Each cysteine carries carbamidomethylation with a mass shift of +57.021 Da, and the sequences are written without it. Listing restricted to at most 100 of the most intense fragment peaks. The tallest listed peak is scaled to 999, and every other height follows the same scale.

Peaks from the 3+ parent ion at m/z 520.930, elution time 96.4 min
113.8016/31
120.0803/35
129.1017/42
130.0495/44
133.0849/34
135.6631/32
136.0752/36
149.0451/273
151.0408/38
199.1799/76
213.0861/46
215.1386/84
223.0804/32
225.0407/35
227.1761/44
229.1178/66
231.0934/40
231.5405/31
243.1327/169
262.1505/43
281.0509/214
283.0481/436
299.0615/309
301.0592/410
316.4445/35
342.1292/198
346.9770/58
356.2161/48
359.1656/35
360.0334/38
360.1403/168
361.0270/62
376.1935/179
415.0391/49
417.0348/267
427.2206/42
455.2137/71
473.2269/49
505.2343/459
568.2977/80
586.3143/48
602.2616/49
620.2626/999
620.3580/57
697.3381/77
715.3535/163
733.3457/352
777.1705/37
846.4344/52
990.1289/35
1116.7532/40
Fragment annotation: 262.1505 -> y2 +SR | 376.1935 -> y3 +N | 505.2343 -> y4 +E | 620.2626 -> y5 +D | 733.3457 -> y6 +L | 846.4344 -> y7 +I | 231.0934 -> b2 +ET | 360.1403 -> b3 +E | 473.2269 -> b4 +I | 586.3143 -> b5 +L | 715.3535 -> b6 +E | 359.1656 -> y3-17 | 602.2616 -> y5-18 | 213.0861 -> b2-18 | 342.1292 -> b3-18 | 455.2137 -> b4-18 | 568.2977 -> b5-18 | 697.3381 -> b6-18 | 199.1799 -> int(IL-28) | 215.1386 -> int(EI-28) | 227.1761 -> int(IL) | 229.1178 -> int(LD) | 243.1327 -> int(EI) | 356.2161 -> int(EIL)
Match: ETEILEILDENSR, probability 99%
Formula: C65H109N17O27; Bonds covered: 10 of 12; Protein: Uncharacterized HTH-type transcriptional regulator YugG (yugG, O05236); Organism: Bacillus subtilis; Observed mass: 1559.768 Da; Residues the ladder does not order: E1-T2, S12-R13

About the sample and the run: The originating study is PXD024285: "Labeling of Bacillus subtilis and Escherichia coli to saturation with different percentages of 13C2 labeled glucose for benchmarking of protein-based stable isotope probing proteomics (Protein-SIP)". Species in the dataset: Escherichia coli and Bacillus subtilis subsp. subtilis 6051-HGW. Enzyme: trypsin. Acquisition: HCD on Q Exactive Plus.